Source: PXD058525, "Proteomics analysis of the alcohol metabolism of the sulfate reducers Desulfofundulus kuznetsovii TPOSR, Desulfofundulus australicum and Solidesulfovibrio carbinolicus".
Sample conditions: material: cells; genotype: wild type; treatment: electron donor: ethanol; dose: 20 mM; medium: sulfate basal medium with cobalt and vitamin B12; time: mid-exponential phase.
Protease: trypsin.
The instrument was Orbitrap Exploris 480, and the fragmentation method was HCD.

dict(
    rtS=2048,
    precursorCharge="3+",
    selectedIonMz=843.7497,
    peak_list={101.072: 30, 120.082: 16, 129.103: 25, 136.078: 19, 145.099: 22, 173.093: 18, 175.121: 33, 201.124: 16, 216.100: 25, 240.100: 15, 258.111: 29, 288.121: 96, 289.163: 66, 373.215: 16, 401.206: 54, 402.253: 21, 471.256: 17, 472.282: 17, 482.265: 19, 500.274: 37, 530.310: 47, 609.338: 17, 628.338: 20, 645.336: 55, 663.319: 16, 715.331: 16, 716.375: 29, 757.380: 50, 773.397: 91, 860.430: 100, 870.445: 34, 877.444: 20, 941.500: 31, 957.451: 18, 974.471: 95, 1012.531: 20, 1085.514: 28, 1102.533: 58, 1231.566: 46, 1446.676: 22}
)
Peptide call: TADLVQEIAAASQEQNSGADQINR
Certainty: 99%
Close rivals: n/a
Modifications: none | Chemical formula: C102H169N33O42 | Calculated mass: 2528.2103 Da | Error: +6.7 ppm | Bond coverage: 20 of 23 | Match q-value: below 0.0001 | Observed mass: 2528.227 Da | Stretches of unproven order: T1-A2, I8-A9, S12-Q13
Interpreted peaks:
101.07  imm(Q)
145.10  a2
173.09  b2
175.12  y1
216.10  int(SQ)
240.10  int(QE-H2O)
258.11  int(QE)
288.12  b3
289.16  y2
401.21  b4
402.25  y3
472.28  a5
482.27  b5-H2O
500.27  b5
530.31  y4
628.34  b6
645.34  y5
715.33  y13-NH3^2+
716.38  y6
757.38  b7
773.40  y7
860.43  y8
941.50  b9
957.45  y9-NH3
974.47  y9
1012.53  b10
1085.51  y10-NH3
1102.53  y10
1231.57  y11
1446.68  y13